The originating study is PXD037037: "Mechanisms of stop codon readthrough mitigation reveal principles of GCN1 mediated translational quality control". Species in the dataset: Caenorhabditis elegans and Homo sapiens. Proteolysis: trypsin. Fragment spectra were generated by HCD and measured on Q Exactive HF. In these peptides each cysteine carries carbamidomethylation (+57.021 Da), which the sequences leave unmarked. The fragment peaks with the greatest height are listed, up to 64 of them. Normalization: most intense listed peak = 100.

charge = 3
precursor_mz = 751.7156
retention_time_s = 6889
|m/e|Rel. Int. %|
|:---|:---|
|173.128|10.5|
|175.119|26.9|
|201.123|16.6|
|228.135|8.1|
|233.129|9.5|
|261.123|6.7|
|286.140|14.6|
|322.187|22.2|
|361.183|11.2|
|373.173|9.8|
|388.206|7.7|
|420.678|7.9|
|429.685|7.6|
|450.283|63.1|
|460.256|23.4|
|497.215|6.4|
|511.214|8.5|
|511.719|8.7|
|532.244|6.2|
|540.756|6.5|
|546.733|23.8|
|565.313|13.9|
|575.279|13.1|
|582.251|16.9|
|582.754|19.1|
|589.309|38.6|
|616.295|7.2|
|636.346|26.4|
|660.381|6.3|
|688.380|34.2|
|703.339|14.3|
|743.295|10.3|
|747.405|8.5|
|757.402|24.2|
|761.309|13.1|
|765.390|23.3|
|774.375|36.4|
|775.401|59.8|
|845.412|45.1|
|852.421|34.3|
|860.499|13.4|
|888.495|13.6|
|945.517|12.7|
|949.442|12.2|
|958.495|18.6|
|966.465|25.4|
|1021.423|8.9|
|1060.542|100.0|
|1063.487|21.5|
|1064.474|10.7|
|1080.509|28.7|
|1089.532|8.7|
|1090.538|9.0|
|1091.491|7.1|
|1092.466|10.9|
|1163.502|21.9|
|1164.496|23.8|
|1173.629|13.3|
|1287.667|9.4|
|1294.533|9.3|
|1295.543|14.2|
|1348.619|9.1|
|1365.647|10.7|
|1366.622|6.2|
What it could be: {"GRVFEVSLGDLNNSEADFRK": "firm"}
Modifications: none
Explained intensity: 56%
Bond coverage: 13 of 19
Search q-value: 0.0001
Species: Caenorhabditis elegans
Measured neutral mass: 2252.125 Da
Marked peaks: 450.283 is y_3+, 565.313 is y_4+, 636.346 is y_5+, 765.390 is y_6+, 852.421 is y_7+, 966.465 is y_8+, 1080.509 is y_9+, 540.756 is y_9++, 1365.647 is y_12+, 589.309 is b_5+, 688.380 is b_6+, 388.206 is b_7++, 888.495 is b_8+, 945.517 is b_9+, 1060.542 is b_10+, 1173.629 is b_11+, 1287.667 is b_12+, 949.442 is y_8-NH3+, 1063.487 is y_9-NH3+, 532.244 is y_9-NH3++, 1348.619 is y_12-NH3+, 774.375 is y_14-H2O++, 757.402 is b_7-H2O+, 660.381 is a_6+, 860.499 is a_8+, 173.128 is SL-CO internal, 201.123 is SL internal, 228.135 is LN internal, 286.140 is LGD internal, 373.173 is SLGD internal
Probable co-eluting peptide: ADRDESSPYAAMLAAQDVADR, 3+, precursor 751.35. Ions: 175.119 is y_1+, 361.183 is y_3+, 460.256 is y_4+, 575.279 is y_5+, 703.339 is y_6+, 761.309 is b_7+, 845.412 is y_8+, 958.495 is y_9+, 1021.423 is b_9+, 1089.532 is y_10+, 1092.466 is b_10+, 1163.502 is b_11+, 1294.533 is b_12+